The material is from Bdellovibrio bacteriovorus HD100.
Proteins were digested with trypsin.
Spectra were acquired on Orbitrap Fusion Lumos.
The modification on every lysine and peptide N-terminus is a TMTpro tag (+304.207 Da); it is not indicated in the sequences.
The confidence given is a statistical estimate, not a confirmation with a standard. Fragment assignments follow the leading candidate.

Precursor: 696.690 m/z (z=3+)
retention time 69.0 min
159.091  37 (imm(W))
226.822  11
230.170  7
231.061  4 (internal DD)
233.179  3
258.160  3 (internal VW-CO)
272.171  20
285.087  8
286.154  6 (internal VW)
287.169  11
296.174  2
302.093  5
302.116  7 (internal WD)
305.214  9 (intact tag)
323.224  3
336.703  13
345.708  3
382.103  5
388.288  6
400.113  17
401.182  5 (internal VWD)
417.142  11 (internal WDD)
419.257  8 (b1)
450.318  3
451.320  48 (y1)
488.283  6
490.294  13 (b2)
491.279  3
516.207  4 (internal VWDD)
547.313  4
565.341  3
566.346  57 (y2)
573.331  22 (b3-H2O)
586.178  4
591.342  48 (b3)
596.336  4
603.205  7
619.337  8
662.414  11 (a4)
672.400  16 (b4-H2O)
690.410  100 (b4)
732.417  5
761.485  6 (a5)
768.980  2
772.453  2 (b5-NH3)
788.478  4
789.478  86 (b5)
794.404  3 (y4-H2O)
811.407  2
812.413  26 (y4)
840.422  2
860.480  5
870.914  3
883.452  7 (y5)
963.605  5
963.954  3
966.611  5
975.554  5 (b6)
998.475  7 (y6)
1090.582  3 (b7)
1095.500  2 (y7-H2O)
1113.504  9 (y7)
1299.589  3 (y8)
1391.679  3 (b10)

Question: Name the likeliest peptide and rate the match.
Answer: NATVVWDDADMDK 0.99

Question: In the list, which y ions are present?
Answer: y1, y2, y4, y5, y6, y7 and y8.

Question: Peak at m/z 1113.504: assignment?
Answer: Peak m/z 1113.504 -> y7: the last 7 residues (DDADMDK), charge 1+.

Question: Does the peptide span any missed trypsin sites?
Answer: None present.

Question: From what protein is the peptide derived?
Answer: Succinylglutamic semialdehyde dehydrogenase (astD, Q6MRF6), residues 262 to 274.